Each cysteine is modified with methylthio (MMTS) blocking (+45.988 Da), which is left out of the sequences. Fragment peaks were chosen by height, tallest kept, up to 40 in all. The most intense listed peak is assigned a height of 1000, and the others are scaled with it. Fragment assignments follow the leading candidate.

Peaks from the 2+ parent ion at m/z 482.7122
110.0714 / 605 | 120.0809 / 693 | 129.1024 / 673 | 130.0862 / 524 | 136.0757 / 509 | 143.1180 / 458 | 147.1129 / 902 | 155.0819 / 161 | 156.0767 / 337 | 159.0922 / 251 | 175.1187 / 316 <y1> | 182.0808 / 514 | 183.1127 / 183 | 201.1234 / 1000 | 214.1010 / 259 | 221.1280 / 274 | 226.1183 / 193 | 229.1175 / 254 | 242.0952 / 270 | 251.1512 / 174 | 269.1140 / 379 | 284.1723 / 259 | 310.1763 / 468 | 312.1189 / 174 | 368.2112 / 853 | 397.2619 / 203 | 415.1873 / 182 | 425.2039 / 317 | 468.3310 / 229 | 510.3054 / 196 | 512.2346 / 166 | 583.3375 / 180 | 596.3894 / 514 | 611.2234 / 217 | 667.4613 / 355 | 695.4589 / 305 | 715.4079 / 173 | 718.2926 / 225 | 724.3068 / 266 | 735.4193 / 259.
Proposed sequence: (+42.01)-MDASM(+15.99)VPR
Match probability: 40%
Alternatives: (+42.01)-M(+15.99)DASMVPR 15%
These differ only in where the modification sits.
Precursor neutral mass: 963.410 Da

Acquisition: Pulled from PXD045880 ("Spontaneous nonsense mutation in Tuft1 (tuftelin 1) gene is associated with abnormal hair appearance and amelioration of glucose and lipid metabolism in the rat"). Taxonomy: Rattus norvegicus. Experimental condition: strain: BXH6 recombinant inbred; material: liver; genotype: wild type. Digest: trypsin. Spectra were recorded on Orbitrap Exploris 480 using HCD fragmentation.